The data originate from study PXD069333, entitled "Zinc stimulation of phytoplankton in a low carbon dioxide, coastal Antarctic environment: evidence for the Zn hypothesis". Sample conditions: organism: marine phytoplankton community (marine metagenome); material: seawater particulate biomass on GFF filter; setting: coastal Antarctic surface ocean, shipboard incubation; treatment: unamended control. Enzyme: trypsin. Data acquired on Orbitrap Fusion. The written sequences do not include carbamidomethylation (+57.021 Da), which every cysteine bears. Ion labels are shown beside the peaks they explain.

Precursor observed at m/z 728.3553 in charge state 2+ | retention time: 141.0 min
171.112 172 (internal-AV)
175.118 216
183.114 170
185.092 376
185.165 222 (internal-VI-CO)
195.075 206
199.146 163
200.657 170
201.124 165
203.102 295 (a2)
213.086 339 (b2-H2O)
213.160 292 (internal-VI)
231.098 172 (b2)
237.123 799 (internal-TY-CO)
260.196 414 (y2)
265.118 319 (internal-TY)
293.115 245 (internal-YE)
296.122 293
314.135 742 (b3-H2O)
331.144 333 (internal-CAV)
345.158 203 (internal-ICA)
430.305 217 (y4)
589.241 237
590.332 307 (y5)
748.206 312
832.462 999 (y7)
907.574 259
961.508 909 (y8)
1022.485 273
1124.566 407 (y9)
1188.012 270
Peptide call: ETTYEEICAVIK (confidence 0.99)
Chemical formula: C63H102N14O23S
Calculated monoisotopic mass: 1454.6963 Da
Precursor error: -0.2 ppm
Explained intensity: 70%
Cleavages seen: 7 of 11